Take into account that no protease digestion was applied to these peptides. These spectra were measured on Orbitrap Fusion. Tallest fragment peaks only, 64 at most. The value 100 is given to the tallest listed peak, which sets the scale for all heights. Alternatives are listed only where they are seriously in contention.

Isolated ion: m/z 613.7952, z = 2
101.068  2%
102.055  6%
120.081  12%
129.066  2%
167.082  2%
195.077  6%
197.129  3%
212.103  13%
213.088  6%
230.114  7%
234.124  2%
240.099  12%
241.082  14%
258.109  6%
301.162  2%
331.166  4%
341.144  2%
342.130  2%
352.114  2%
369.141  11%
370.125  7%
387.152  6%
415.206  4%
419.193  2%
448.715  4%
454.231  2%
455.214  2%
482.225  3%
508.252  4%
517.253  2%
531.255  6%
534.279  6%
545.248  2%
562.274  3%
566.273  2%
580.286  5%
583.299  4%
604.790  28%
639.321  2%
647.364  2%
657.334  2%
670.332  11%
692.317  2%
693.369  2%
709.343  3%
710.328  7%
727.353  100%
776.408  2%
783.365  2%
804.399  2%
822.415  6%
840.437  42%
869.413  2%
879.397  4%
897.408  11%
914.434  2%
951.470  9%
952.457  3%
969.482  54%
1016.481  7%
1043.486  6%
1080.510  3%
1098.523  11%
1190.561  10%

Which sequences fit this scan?
1) QEEIGSRNFF	0.99

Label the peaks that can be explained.
102.06 = immonium E | 120.08 = immonium F | 230.11 = a(2) | 240.10 = b(2)-H2O | 241.08 = b(2)-NH3 | 258.11 = b(2) | 301.16 = int GSR | 369.14 = b(3)-H2O | 370.13 = b(3)-NH3 | 387.15 = b(3) | 415.21 = int GSRN | 448.72 = b(8)-H2O++ | 482.23 = b(4)-H2O | 531.26 = b(9)++ | 566.27 = y(4)-NH3 | 583.30 = y(4) | 604.79 = precursor-H2O++ | 670.33 = y(5) | 709.34 = y(6)-H2O | 710.33 = y(6)-NH3 | 727.35 = y(6) | 783.37 = b(7)-NH3 | 840.44 = y(7) | 897.41 = b(8)-NH3 | 914.43 = b(8) | 951.47 = y(8)-H2O | 952.46 = y(8)-NH3 | 969.48 = y(8) | 1043.49 = b(9)-H2O | 1080.51 = y(9)-H2O | 1098.52 = y(9)

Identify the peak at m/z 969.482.
m/z 969.482 is assigned as y(8), that is, the last 8 residues (EIGSRNFF), charge 1+.

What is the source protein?
Paxillin (PXN, P49023), residues 388 to 397.

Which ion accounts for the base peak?
m/z 727.353, ion y(6), the last 6 residues (GSRNFF), charge 1+.